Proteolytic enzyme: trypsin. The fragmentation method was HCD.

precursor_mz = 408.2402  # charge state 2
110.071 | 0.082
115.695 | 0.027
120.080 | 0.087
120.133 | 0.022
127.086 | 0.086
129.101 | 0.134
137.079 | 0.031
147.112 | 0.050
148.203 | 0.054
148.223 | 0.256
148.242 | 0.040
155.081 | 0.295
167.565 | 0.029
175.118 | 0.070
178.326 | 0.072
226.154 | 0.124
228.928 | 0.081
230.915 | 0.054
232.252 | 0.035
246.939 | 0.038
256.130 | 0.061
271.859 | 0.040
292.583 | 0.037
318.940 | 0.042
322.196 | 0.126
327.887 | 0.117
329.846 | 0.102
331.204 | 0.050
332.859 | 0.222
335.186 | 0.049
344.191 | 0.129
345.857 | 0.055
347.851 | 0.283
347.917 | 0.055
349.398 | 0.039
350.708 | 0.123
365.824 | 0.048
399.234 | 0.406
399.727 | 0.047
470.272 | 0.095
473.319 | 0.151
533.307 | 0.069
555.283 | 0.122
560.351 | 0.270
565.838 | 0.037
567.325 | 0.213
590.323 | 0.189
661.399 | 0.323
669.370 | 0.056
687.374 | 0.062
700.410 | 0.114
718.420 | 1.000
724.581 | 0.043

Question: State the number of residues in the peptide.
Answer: 8 residues long.

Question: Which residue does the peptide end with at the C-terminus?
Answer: The residue is lysine (K).

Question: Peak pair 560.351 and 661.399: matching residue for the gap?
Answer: The observed gap, 101.048, agrees with the residue mass of threonine (T), 101.048.

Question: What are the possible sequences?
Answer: PGTSGLRK
Confidence in the match: 0.98
Alternatives: none in contention

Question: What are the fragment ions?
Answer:
- 147.112: y1 +K
- 473.319: y4 +GLR
- 560.351: y5 +S
- 661.399: y6 +T
- 331.204: y6++
- 718.420: y7 +G
- 155.081: b2 +PG
- 256.130: b3 +T
- 669.370: b7
- 335.186: b7++
- 129.101: y1-H2O
- 322.196: y6-H2O++
- 700.410: y7-H2O
- 350.708: y7-H2O++
- 127.086: a2
- 399.234: p-H2O++
- 399.727: p-NH3++

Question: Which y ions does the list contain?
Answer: y1, y4, y5, y6 and y7.

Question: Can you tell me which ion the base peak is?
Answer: It is y7 at m/z 718.420: the last 7 residues (GTSGLRK), charge 1+.

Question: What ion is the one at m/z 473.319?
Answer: At m/z 473.319: y4, corresponding to the last 4 residues (GLRK), charge 1+.